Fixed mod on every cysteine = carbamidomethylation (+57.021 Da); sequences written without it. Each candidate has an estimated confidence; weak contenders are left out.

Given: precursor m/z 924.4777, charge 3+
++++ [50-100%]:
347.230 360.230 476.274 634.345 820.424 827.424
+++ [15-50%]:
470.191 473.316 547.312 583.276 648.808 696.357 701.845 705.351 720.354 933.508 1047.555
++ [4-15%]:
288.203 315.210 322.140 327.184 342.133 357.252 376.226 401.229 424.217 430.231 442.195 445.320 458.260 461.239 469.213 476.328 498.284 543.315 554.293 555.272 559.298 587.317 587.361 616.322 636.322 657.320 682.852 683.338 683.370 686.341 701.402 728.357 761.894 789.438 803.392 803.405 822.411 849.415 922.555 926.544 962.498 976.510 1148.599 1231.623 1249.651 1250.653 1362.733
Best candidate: AVYAHWVPEDQILTTNLWSAELSK, 99%
PTMs: none; Molecular formula: C128H191N31O38; Backbone bonds with an ion: 13 of 23
Fragment annotation: 347.230 is y3 | 476.274 is y4 | 547.312 is y5 | 634.345 is y6 | 820.424 is y7 | 933.508 is y8 | 1047.555 is y9 | 1148.599 is y10 | 1249.651 is y11 | 1362.733 is y12 | 728.357 is b6 | 827.424 is b7 | 648.808 is b11²⁺ | 705.351 is b12²⁺ | 761.894 is b13²⁺ | 976.510 is b17²⁺ | 458.260 is y4-H2O | 803.392 is y7-NH3 | 803.405 is b14-H2O²⁺ | 342.133 is internal-PED | 430.231 is internal-LTTN | 470.191 is internal-PEDQ | 583.276 is internal-PEDQI | 696.357 is internal-PEDQIL

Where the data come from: Organism: Hordeum vulgare. Recorded for this sample: strain: Morex. The proteins had been digested by trypsin. The peptides were measured on maXis.